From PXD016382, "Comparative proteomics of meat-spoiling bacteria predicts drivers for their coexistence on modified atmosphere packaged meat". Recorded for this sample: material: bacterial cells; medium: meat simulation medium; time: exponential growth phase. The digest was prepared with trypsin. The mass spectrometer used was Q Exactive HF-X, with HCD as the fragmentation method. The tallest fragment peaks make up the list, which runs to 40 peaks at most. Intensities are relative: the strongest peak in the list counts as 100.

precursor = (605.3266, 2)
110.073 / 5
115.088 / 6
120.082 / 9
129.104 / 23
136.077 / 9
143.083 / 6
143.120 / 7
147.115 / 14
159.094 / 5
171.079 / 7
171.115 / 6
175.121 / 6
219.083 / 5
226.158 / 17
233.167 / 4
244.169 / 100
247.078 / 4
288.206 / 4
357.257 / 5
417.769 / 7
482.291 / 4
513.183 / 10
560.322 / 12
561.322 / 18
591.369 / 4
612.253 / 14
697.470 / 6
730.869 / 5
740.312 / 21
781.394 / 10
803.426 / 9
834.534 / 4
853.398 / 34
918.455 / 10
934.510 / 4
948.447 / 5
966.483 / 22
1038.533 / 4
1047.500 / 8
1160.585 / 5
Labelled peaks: 147.115 y(1) | 244.169 y(2) | 357.257 y(3) | 697.470 y(6) | 834.534 y(7) | 417.769 y(7)^2 | 482.291 y(8)^2 | 247.078 b(2) | 513.183 b(4) | 612.253 b(5) | 740.312 b(6) | 853.398 b(7) | 966.483 b(8) | 129.104 y(1)-H2O | 226.158 y(2)-H2O | 219.083 a(2) | 110.073 imm H
Call: N[+0.9840]MEHVQIIPK
Reliability: very strong, 99%
Could also be: none close
Modifications: deamidation on N1
Chemical formula: C53H88N14O16S
Theoretical neutral mass: 1208.6223 Da
Precursor mass error: +13.5 ppm
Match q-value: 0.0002
Species: Leuconostoc gelidum
Residues the ladder does not order: N1-M2